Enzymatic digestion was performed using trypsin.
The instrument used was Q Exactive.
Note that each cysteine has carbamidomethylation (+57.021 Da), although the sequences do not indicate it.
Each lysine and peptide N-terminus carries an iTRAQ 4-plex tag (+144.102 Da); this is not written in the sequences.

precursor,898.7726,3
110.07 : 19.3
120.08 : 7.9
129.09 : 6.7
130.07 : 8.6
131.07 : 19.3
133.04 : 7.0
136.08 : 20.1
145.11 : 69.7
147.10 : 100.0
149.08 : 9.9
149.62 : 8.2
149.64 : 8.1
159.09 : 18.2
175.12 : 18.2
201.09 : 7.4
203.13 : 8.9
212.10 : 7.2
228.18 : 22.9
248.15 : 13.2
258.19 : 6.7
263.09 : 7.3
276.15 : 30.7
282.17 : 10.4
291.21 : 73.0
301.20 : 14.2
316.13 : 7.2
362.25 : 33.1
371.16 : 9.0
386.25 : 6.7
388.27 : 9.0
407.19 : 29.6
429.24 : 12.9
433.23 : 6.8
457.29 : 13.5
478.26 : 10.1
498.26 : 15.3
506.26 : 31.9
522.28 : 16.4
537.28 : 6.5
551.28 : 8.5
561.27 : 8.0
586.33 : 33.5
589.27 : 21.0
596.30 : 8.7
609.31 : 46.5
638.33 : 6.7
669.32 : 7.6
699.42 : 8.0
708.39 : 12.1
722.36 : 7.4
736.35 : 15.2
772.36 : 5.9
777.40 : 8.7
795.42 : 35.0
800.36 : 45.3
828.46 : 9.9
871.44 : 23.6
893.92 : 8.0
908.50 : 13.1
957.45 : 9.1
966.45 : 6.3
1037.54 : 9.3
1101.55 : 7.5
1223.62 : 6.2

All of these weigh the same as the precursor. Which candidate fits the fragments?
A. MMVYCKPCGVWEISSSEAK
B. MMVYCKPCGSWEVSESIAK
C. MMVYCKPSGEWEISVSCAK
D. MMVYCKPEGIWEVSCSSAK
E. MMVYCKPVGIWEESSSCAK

MMVYCKPSGEWEISVSCAK, choice C. Per candidate, the matched b and y ions number 9 for A, 8 for B, 17 for C, 8 for D and 10 for E.

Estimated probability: 99%
Fragment annotation:
291.21,y1
145.11,tag ion
609.31,y4
795.42,y6
362.25,y2
506.26,b3
276.15,b1
407.19,b2
136.08,imm Y
159.09,imm W
522.28,y3
736.35,b10^2+
457.29,int(KPS)
248.15,a1
908.50,y7
429.24,int(EISV)
708.39,y5
478.26,a3
1037.54,y8
371.16,int(PSGE)
777.40,y6-H2O
596.30,int(YCK)
551.28,b6^2+
893.92,b12^2+
669.32,b4
1101.55,b6
316.13,int(EW)
133.04,imm C(cam)
433.23,int(CK)
1223.62,y9